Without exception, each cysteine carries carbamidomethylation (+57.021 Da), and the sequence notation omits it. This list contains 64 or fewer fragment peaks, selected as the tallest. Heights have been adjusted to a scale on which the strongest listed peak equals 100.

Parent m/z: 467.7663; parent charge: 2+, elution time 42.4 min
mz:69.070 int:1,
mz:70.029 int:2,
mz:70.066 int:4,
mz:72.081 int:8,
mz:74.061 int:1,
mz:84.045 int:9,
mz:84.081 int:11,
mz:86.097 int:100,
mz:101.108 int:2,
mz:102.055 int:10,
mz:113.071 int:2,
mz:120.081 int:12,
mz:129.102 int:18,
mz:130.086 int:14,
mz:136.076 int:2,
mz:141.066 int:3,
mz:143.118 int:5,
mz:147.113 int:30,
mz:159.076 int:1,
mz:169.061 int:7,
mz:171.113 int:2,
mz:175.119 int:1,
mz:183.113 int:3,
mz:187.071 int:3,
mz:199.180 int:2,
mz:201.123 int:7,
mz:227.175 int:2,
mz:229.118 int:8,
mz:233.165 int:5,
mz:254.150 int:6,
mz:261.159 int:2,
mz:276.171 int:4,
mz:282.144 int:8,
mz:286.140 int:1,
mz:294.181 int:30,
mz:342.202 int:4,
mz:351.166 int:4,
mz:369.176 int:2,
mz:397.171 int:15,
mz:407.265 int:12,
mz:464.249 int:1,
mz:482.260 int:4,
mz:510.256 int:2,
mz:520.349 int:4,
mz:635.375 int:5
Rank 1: EGLDIIFK, firm
Mods: none
Calculated monoisotopic mass: 933.5171 Da
Error: +1.0 ppm
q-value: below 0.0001
Source protein: 3-isopropylmalate dehydratase large subunit (leuC, B6ELJ8)
Species: Aliivibrio salmonicida
Order not fixed by the main ion series: E1-G2
Identified fragments: 84.045 is E-H2O immonium | 84.081 is K-NH3 immonium | 86.097 is L/I immonium | 101.108 is K immonium | 102.055 is a1 | 120.081 is F immonium | 129.102 is y1-H2O | 130.086 is y1-NH3 | 143.118 is int GL-CO | 147.113 is y1 | 159.076 is a2 | 169.061 is b2-H2O | 171.113 is int GL | 187.071 is b2 | 199.180 is int II-CO | 201.123 is int LD-CO | 227.175 is int II | 229.118 is int LD | 233.165 is int IF-CO | 261.159 is int IF | 276.171 is y2-H2O | 282.144 is b3-H2O | 286.140 is int GLD | 294.181 is y2 | 342.202 is int LDI | 397.171 is b4-H2O | 407.265 is y3 | 510.256 is b5-H2O | 520.349 is y4 | 635.375 is y5

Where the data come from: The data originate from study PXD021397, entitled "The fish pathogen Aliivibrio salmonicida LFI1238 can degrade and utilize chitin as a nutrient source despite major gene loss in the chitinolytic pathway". This one is from Aliivibrio salmonicida LFI1238. Experimental condition: strain: LFI1238; medium: minimal medium with 1% beta-chitin as sole carbon source; time: mid-exponential phase. enzyme=trypsin. Data were collected with HCD fragmentation on Q Exactive.